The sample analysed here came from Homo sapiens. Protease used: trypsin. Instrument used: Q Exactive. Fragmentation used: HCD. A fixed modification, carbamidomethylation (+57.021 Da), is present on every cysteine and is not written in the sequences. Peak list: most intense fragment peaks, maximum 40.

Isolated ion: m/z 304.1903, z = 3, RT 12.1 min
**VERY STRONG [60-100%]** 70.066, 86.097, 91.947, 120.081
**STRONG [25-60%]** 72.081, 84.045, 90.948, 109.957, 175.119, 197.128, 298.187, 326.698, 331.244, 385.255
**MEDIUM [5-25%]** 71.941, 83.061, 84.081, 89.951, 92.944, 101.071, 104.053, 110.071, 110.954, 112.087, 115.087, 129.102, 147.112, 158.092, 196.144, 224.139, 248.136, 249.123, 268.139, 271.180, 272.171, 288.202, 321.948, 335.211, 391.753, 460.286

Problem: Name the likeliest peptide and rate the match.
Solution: {"QLQRPLR": "99%"}

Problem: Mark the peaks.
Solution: {"imm. P": 70.066, "imm. Q-NH3": 84.045, "imm. L/I": 86.097, "a1": 101.071, "imm. R-NH3": 112.087, "y1-NH3": 158.092, "y1": 175.119, "b2-H2O": 224.139, "y4++": 271.180, "y2": 288.202, "p-H2O+++": 298.187, "y5-NH3++": 326.698, "y5++": 335.211, "y3": 385.255, "y6++": 391.753}

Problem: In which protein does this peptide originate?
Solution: Endosialin (CD248, Q9HCU0), residues 95 to 101.